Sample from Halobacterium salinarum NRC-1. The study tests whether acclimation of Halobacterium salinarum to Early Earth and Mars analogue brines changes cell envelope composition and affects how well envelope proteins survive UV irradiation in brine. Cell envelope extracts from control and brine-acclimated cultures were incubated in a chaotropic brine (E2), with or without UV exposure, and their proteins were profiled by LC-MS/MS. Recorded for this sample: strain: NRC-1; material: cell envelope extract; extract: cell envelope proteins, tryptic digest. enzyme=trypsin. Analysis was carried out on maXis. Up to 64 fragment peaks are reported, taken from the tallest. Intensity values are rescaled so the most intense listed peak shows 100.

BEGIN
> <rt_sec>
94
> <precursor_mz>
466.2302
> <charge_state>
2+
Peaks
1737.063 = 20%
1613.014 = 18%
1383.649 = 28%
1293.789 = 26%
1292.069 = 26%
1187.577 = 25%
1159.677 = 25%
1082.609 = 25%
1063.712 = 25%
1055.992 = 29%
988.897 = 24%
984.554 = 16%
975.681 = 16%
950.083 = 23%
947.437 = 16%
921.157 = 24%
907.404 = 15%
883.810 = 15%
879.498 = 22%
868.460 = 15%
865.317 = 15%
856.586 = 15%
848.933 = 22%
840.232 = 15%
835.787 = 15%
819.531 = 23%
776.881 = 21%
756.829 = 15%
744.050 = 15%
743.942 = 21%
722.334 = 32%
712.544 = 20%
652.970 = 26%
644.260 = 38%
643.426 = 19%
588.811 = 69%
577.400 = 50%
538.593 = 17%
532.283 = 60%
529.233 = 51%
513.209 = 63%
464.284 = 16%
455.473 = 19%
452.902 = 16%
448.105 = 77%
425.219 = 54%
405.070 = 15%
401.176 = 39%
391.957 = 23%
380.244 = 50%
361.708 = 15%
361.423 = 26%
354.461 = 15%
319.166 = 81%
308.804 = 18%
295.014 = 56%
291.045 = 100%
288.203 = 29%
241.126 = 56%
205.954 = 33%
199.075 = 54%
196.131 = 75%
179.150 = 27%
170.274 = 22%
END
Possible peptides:
* REDQDLR	likely, 75%
Precursor neutral mass: 930.446 Da
Peak annotations: 288.203 y2, 401.176 b3, 529.233 b4, 644.260 b5